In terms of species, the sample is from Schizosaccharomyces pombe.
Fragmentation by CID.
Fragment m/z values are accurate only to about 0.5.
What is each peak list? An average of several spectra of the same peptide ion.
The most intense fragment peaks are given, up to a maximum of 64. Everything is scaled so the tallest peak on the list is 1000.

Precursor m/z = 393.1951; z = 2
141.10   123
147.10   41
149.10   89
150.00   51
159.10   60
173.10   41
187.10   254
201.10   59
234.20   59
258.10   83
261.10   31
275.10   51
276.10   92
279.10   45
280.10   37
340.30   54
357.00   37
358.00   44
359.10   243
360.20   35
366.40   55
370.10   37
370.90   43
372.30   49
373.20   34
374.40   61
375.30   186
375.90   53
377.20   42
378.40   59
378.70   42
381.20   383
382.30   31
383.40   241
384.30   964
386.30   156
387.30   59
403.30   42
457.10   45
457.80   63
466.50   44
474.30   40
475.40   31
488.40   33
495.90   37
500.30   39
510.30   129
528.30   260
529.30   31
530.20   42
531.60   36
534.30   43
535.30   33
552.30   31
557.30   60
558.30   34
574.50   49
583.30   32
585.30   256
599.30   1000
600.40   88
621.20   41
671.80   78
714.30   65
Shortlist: {"ADAFFSK": "99%"}
Mods: none | Formula: C37H52N8O11 | Calculated monoisotopic mass: 784.3756 Da | Intensity explained: 53% | From protein: V-type proton ATPase subunit a (vph1, O13742) | Location: 139-145 | Taxon: Schizosaccharomyces pombe | Residues the ladder does not order: none
Fragment ions:
141.10   123 ?
147.10   41 y1
149.10   89 ?
150.00   51 ?
159.10   60 a2
173.10   41 ?
187.10   254 b2
201.10   59 ?
234.20   59 y2
258.10   83 b3
261.10   31 ?
275.10   51 ?
276.10   92 ?
279.10   45 ?
280.10   37 ?
340.30   54 ?
357.00   37 ?
358.00   44 ?
359.10   243 ?
360.20   35 ?
366.40   55 ?
370.10   37 ?
370.90   43 ?
372.30   49 ?
373.20   34 ?
374.40   61 ?
375.30   186 ?
375.90   53 ?
377.20   42 ?
378.40   59 ?
378.70   42 ?
381.20   383 y3
382.30   31 y3+i
383.40   241 ?
384.30   964 p-H2O^2
386.30   156 ?
387.30   59 ?
403.30   42 ?
457.10   45 ?
457.80   63 ?
466.50   44 ?
474.30   40 ?
475.40   31 ?
488.40   33 ?
495.90   37 ?
500.30   39 ?
510.30   129 y4-H2O
528.30   260 y4
529.30   31 y4+i
530.20   42 ?
531.60   36 ?
534.30   43 b5-H2O
535.30   33 ?
552.30   31 b5
557.30   60 ?
558.30   34 ?
574.50   49 ?
583.30   32 ?
585.30   256 ?
599.30   1000 y5
600.40   88 y5+i
621.20   41 b6-H2O
671.80   78 ?
714.30   65 y6